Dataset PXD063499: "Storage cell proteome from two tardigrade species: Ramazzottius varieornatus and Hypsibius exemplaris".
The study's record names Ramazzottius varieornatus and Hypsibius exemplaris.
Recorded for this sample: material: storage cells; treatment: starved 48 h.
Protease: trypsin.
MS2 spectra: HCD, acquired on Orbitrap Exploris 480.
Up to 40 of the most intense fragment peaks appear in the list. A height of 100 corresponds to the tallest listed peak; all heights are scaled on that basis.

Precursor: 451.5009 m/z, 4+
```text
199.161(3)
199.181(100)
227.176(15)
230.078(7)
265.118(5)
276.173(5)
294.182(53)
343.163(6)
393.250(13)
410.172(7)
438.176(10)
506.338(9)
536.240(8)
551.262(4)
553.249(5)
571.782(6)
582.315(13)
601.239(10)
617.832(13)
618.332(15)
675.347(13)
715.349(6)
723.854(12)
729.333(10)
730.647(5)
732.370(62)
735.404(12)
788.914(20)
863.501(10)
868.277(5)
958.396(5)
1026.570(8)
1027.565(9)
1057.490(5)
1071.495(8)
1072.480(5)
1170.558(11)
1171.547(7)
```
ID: IIINDAHYKNDIVFK - very high
PTMs: none
Molecular formula: C84H131N21O23
Theoretical neutral mass: 1801.9727 Da
Species: Ramazzottius varieornatus
Precursor neutral mass: 1801.974 Da
Fragment annotation:
* 199.181 = a2
* 227.176 = b2
* 230.078 = internal ND
* 276.173 = y2-H2O
* 294.182 = y2
* 343.163 = internal IND
* 393.250 = y3
* 438.176 = internal NDAH
* 506.338 = y4
* 582.315 = y9(2+)
* 617.832 = y10(2+)
* 618.332 = y10(2+) iso1
* 675.347 = y11(2+)
* 723.854 = y12-NH3(2+)
* 732.370 = y12(2+)
* 735.404 = y6
* 788.914 = y13(2+)
* 863.501 = y7
* 1026.570 = y8
* 1027.565 = y8 iso1